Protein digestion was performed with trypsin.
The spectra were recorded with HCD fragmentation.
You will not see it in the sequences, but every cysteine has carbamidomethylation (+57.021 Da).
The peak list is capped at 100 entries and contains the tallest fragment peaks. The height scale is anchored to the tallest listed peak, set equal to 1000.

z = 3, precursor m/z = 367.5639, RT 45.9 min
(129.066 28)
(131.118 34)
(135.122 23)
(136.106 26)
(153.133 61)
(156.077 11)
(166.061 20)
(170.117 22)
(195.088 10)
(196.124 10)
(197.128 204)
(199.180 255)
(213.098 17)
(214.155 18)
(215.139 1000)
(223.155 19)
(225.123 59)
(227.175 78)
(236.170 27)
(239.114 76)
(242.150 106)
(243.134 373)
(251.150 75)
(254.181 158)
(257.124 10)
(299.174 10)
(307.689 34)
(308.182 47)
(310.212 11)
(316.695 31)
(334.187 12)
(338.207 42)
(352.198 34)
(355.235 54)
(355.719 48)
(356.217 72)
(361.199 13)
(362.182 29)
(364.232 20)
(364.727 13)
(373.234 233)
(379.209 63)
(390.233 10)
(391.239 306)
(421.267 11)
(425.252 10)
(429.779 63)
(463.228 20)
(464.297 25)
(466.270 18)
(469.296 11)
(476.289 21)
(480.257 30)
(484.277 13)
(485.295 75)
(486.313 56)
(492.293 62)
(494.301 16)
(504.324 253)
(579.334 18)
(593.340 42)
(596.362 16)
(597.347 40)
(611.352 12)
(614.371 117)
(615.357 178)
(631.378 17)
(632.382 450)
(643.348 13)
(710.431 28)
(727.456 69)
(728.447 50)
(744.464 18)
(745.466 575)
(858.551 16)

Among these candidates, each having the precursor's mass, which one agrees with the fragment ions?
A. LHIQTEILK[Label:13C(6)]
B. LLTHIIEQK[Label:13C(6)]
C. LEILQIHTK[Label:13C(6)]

Answer: C
How many b and y ions does each candidate match? 6 for A, 3 for B and 14 for C.

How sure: almost certain, 99%
Identified fragments: 135.122 is y1-H2O; 136.106 is y1-NH3; 153.133 is y1; 196.124 is y3 2+; 199.180 is int IL-CO; 214.155 is int LQ-CO; 215.139 is a2; 223.155 is int IH-CO; 225.123 is b2-H2O; 227.175 is int IL; 236.170 is y2-H2O; 239.114 is int HT; 242.150 is int LQ; 243.134 is b2; 251.150 is int IH; 254.181 is y2; 307.689 is y5-H2O 2+; 308.182 is y5-NH3 2+; 316.695 is y5 2+; 334.187 is int IHT-H2O; 338.207 is b3-H2O; 352.198 is int IHT; 355.235 is int ILQ; 356.217 is b3; 364.232 is y6-H2O 2+; 364.727 is y6-NH3 2+; 373.234 is y6 2+; 379.209 is int QIH; 391.239 is y3; 421.267 is y7-NH3 2+; 429.779 is y7 2+; 466.270 is b8-NH3 2+; 480.257 is int QIHT; 484.277 is int EILQ; 485.295 is y8-H2O 2+; 486.313 is y4-H2O; 492.293 is int LQIH; 494.301 is y8 2+; 504.324 is y4; 614.371 is y5-H2O; 615.357 is y5-NH3; 632.382 is y5; 727.456 is y6-H2O; 728.447 is y6-NH3; 745.466 is y6; 858.551 is y7